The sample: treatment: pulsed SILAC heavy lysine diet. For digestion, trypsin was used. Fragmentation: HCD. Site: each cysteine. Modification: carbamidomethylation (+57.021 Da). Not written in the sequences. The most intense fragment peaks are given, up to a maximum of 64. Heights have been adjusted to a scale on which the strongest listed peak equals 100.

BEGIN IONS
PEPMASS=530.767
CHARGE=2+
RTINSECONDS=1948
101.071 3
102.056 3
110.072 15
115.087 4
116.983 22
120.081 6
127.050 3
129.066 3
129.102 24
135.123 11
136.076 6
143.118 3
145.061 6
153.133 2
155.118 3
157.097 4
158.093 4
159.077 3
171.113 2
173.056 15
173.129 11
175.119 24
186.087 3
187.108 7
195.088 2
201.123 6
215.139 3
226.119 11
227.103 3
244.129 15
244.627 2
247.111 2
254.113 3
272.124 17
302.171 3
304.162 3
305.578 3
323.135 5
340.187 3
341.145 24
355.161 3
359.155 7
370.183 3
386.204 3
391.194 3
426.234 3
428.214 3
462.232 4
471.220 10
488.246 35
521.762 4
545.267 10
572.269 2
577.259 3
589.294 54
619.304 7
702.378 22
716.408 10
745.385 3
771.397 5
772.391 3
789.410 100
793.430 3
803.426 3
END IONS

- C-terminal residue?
  Arginine, R.

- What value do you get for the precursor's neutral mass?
  The m/z less the proton mass (1.00728), all multiplied by 2, is 1059.519 Da.

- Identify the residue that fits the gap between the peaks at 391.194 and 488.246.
  The observed gap, 97.052, agrees with the residue mass of proline (P), 97.053.

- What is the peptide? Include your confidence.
  DGVSITPSER (0.99)

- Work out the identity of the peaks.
  y_7 = 789.410, y_5 = 589.294, y_4 = 488.246, int GV-CO = 129.102, y_1 = 175.119, b_4-H2O = 341.145, y_6 = 702.378, b_3 = 272.124, a_3 = 244.129, b_2 = 173.056, int SI-CO = 173.129, y_4-NH3 = 471.220, b_4 = 359.155, int VS = 187.108, int SI = 201.123, a_2 = 145.061, y_7-H2O = 771.397, p-H2O²⁺ = 521.762, int GV = 157.097, y_1-NH3 = 158.093, int IT = 215.139, Imm-E = 102.056, int SIT = 302.171, y_7-H2O²⁺ = 386.204, y_7-NH3 = 772.391, b_3-H2O = 254.113, y_3 = 391.194, y_2 = 304.162, y_5-NH3 = 572.269